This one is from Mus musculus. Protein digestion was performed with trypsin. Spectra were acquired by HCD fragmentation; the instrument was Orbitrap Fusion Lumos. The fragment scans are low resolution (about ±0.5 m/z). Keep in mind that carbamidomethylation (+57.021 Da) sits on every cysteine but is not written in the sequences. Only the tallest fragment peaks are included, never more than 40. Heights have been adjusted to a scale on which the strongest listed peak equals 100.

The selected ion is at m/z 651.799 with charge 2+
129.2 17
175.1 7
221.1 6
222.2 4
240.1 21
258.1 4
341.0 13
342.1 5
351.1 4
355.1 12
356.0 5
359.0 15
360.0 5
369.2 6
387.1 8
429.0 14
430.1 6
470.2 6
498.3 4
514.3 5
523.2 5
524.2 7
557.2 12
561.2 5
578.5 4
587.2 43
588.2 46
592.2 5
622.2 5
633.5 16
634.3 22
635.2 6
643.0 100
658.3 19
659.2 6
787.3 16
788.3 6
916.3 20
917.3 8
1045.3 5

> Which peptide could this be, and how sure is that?
1) EKEEETSGHTR: high, 99%

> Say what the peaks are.
175.1 = y1; 240.1 = b2-H2O; 359.0 = a3; 369.2 = b3-H2O; 387.1 = b3; 470.2 = y4; 498.3 = b4-H2O; 523.2 = y9++; 557.2 = y5; 587.2 = y10++; 643.0 = prec-H2O++; 658.3 = y6; 659.2 = y6 13C; 787.3 = y7; 788.3 = y7 13C; 916.3 = y8; 917.3 = y8 13C; 1045.3 = y9

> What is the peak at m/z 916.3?
The peak at m/z 916.3 comes from y8, that is, the last 8 residues (EETSGHTR), charge 1+.

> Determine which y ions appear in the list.
y1, y4, y5, y6, y7, y8, y9 and y10.

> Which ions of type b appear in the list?
b3.

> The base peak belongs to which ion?
Identity of m/z 643.0: prec-H2O++ - the whole peptide after loss of water.